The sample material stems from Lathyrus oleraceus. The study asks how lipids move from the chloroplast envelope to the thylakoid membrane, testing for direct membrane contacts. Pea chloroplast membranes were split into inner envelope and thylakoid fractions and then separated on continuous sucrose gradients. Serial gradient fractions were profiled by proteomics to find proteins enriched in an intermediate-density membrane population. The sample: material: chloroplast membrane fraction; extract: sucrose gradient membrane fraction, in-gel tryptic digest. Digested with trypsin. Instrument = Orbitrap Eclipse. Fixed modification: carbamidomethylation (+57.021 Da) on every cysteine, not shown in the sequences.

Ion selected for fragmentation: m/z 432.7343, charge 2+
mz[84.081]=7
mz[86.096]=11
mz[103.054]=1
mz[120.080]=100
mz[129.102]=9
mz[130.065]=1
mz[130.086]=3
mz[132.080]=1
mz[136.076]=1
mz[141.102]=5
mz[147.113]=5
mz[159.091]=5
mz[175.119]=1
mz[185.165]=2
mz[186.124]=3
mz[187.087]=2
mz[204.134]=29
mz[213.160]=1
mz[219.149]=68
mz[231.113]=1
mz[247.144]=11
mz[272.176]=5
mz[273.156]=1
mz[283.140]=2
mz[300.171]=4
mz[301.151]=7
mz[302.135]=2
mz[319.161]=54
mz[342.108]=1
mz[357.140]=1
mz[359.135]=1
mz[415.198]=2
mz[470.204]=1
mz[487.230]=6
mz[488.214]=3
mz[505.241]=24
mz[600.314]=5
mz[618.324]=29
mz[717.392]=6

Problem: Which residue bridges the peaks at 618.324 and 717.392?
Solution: The step is 99.068; valine (V) has residue mass 99.068 and matches it.

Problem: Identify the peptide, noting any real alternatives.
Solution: FVLWN(+0.98)GK (99%)

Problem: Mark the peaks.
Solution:
| m/z | ion |
|---|---|
| 120.080 | imm. F |
| 219.149 | a2 |
| 319.161 | y3 |
| 204.134 | y2 |
| 618.324 | y5 |
| 505.241 | y4 |
| 247.144 | b2 |
| 86.096 | imm. L/I |
| 129.102 | y1-H2O |
| 301.151 | y5-NH3^2 |
| 84.081 | imm. K-NH3 |
| 487.230 | y4-H2O |
| 717.392 | y6 |
| 159.091 | imm. W |
| 147.113 | y1 |
| 272.176 | internal LW-CO |
| 300.171 | internal LW |
| 488.214 | y4-NH3 |
| 130.086 | y1-NH3 |
| 186.124 | y2-H2O |
| 185.165 | internal VL-CO |
| 302.135 | y3-NH3 |
| 415.198 | internal LWN(+0.98) |
| 359.135 | internal WN(+0.98)G |
| 213.160 | internal VL |